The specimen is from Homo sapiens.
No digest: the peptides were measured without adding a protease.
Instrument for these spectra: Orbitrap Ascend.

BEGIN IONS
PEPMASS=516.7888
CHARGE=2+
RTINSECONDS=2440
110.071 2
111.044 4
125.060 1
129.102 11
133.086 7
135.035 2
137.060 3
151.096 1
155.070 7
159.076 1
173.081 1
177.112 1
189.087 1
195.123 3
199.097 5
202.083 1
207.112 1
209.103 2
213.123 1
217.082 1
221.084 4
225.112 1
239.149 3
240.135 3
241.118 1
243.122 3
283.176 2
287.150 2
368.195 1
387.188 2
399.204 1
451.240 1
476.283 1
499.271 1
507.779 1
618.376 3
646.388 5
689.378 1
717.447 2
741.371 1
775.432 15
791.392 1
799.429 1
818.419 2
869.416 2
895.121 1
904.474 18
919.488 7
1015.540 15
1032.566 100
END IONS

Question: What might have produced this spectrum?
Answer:
#1 KEEGLSTRL: firm, 99%

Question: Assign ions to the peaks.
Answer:
476.283  y4
646.388  y6 +GL
775.432  y7 +E
904.474  y8 +E
387.188  b3 +KEE
451.240  b8++
240.135  b2-H2O
241.118  b2-NH3
507.779  p-H2O++
1032.566  p

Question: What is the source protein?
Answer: Vesicle-associated membrane protein-associated protein B/C (VAPB, O95292), residues 216 to 224.

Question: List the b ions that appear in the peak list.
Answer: b3 and b8.

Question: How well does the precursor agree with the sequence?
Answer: Computed m/z 516.7878, giving +1.9 ppm error.

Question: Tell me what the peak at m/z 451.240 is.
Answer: The signal at m/z 451.240 is annotated b8++: the first 8 residues (KEEGLSTR), charge 2+.